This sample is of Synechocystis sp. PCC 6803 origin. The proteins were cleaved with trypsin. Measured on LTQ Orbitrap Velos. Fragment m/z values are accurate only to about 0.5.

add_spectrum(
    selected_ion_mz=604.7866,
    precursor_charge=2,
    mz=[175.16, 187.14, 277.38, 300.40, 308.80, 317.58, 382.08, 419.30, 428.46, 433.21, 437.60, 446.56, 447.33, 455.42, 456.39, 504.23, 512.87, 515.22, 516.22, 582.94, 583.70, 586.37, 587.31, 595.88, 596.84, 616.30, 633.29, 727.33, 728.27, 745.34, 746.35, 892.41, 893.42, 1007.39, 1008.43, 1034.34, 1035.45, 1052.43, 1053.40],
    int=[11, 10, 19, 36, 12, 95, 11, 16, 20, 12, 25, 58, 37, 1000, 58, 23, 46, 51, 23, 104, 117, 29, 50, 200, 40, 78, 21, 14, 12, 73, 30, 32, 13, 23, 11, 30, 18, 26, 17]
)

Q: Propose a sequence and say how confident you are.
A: [+42.0106]-AADFETSNRR
Match probability: 99%

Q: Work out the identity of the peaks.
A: 455.42 = y7++, 595.88 = prec-H2O++, 317.58 = y5++, 616.30 = y5-NH3, 745.34 = y6-NH3, 515.22 = y4-NH3, 512.87 = y8++, 300.40 = b3, 892.41 = y7-NH3, 1034.34 = b9, 1007.39 = y8-NH3, 516.22 = y4-NH3 iso1, 633.29 = y5, 1035.45 = b9 iso1, 893.42 = y7-NH3 iso1, 1008.43 = y8-NH3 iso1, 175.16 = y1

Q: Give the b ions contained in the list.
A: b3 and b9.

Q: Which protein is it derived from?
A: Sll0855 protein (sll0855, P73745), residues 2 to 11.

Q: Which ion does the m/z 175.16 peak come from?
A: m/z 175.16 is identified as y1, representing the last residue (R), charge 1+.